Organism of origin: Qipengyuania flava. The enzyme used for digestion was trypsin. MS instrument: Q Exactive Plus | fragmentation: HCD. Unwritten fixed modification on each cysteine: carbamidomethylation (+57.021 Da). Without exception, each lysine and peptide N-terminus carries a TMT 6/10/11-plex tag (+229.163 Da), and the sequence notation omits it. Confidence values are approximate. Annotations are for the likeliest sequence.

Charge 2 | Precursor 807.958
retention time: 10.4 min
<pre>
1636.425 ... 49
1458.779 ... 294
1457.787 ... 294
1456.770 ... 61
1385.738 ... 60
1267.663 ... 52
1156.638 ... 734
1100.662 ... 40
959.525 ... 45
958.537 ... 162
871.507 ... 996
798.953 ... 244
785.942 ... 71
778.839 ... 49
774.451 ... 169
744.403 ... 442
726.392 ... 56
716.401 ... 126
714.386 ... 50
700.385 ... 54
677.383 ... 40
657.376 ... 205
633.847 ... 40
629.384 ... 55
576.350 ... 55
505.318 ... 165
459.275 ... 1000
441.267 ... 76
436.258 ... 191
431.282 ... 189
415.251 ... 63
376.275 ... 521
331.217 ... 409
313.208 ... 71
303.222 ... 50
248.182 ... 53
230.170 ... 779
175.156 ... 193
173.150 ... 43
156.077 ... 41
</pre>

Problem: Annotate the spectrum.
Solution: y1 (376.275), y2 (505.318), y3 (576.350), y5 (774.451), y6 (871.507), y6²⁺ (436.258), y7 (958.537), y9 (1156.638), b1 (331.217), b2 (459.275), b4 (657.376), b5 (744.403), y10-NH3 (1267.663), y10-H2O²⁺ (633.847), b2-H2O (441.267), b5-H2O (726.392), a1 (303.222), a2 (431.282), a4 (629.384), p-H2O²⁺ (798.953), tag ion (230.170)

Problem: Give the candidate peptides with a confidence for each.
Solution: TQPTSPPTAEK
Certainty: 0.99
Next best: none close

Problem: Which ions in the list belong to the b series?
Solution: b1, b2, b4 and b5.

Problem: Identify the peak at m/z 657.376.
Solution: The peak at m/z 657.376 is the ion b4, which here means the first 4 residues (TQPT), charge 1+.

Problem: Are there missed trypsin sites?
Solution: No missed cleavages.

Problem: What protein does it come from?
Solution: Peptidase S9 (ptrB, A0A3T1CFF7), residues 32 to 42 (other genes whose proteins hold it: 1).